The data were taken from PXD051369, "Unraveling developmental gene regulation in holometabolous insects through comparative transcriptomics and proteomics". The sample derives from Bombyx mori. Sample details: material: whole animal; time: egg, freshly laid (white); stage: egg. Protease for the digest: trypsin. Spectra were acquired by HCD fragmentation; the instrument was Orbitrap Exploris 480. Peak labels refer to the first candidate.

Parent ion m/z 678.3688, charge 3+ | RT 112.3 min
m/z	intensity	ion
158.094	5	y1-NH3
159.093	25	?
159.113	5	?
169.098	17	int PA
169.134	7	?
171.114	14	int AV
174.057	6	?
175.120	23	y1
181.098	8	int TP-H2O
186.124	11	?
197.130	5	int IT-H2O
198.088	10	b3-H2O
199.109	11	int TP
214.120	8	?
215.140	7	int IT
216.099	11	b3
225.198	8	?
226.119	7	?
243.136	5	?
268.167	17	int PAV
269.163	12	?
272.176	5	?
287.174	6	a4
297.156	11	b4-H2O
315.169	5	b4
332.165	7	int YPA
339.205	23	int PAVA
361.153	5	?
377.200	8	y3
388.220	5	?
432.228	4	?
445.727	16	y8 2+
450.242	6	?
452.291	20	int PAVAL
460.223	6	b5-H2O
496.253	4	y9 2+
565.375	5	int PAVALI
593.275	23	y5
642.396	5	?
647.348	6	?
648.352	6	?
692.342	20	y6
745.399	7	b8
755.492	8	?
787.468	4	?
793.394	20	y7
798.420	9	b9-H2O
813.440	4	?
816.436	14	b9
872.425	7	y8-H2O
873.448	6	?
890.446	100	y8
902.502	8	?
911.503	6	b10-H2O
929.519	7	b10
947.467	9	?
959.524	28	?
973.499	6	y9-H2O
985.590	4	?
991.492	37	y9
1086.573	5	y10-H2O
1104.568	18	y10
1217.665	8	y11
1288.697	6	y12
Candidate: AGSVYPAVALITPTVSEAMR 99%
Mods: none
Calculated monoisotopic mass: 2032.0663 Da
Explained intensity: 72%
Bonds covered: 12 of 19
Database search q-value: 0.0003
Precursor neutral mass: 2032.085 Da
Order not fixed by the main ion series: A1-S3, Y5-V8, S16-E17, A18-M19